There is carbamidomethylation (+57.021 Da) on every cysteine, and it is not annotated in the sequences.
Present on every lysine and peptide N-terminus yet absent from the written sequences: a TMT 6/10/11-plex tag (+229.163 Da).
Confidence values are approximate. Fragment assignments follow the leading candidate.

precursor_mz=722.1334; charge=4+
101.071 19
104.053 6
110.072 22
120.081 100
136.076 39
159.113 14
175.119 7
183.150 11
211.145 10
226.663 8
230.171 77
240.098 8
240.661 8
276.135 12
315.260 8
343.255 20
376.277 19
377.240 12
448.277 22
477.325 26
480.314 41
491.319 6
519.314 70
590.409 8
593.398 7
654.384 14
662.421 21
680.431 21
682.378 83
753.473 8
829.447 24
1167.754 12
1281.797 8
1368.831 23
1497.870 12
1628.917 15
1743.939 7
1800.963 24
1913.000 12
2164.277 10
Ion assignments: 101.071: imm(Q), 104.053: imm(M), 120.081: imm(F), 136.076: imm(Y), 230.171: cleaved tag, 276.135: internal FQ, 376.277: y(1), 377.240: b(1), 448.277: b(2), 477.325: y(2), 491.319: a(3), 519.314: b(3), 590.409: y(3), 654.384: a(4), 682.378: b(4), 753.473: y(4), 829.447: b(5), 1167.754: y(6), 1281.797: y(7), 1368.831: y(8), 1497.870: y(9), 1628.917: y(10), 1743.939: y(11), 1800.963: y(12)
Possible sequences:
1. FAAYFQQGDMESNGKYITK (prob. 99%)
Calculated monoisotopic mass: 2884.5038 Da
Error: +0.2 ppm
Explained intensity: 74%
Bond coverage: 16 of 18
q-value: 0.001
Protein: Glucose-6-phosphate isomerase (GPI, P06744)
Residues: 348-366
Protein's organism: Homo sapiens
Observed mass: 2884.504 Da
Order taken from the database: G14-K15

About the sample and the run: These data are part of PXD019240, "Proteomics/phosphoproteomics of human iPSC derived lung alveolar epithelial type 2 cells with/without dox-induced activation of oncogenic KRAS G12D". The sample under study is from Homo sapiens. Recorded for this sample: strain: iPSC line with NKX2-1 GFP and SFTPC tdTomato reporters; material: iPSC-derived alveolar epithelial type 2 cells; genotype: doxycycline-inducible KRAS G12D in AAVS1; extract: whole proteome; tmt mix: doxycycline vs vehicle. Enzyme: trypsin. Acquired on Q Exactive HF-X. These are deconvoluted peaks, so an ion of higher charge, the precursor included, can appear at its 1+ m/z.